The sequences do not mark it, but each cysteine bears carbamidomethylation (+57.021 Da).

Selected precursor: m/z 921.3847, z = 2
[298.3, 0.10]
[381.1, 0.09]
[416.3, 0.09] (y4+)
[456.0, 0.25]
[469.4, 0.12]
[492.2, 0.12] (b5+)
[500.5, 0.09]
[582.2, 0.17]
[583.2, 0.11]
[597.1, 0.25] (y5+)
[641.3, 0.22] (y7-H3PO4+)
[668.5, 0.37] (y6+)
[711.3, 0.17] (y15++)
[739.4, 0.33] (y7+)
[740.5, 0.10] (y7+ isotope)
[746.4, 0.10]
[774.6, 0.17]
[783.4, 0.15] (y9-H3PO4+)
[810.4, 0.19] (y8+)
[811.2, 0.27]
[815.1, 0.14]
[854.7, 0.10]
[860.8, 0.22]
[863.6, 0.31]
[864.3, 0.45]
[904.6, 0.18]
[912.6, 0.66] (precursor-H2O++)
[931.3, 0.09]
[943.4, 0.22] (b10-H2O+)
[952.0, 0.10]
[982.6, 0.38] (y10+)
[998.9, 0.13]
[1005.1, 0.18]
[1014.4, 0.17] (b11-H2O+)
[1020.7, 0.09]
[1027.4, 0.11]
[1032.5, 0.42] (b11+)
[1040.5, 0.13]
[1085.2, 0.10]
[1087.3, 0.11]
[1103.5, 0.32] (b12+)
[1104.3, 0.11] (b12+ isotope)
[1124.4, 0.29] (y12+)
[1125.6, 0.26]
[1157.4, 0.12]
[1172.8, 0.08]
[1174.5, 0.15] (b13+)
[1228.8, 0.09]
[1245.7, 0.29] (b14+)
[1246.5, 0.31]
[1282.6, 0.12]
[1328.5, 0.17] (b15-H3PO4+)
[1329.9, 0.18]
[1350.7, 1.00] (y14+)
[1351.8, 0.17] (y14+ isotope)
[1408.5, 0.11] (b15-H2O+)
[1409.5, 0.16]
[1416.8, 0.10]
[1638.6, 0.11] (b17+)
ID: GM[+15.9949]SEAPEAATAAAAT[+79.9663]PDGK
Match probability: 0.99
Formula: C71H117N20O33PS
Monoisotopic mass: 1840.7550 Da
Explained intensity: 55%
Bond coverage: 10 of 18
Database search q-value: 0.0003
Precursor neutral mass: 1840.755 Da
Order taken from the database: G1-E4, P6-E7, T10-A11, P16-D17, G18-K19

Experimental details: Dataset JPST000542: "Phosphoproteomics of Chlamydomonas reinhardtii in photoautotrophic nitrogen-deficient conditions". Sample details: organism: Chlamydomonas reinhardtii; material: cells; genotype: tar1-1 mutant; medium: photoautotrophic, nitrogen-deficient, air with 5% CO2. Protease used: trypsin. What were the spectra measured on? LTQ Orbitrap. MS2 resolution: low (0.5 m/z tolerance).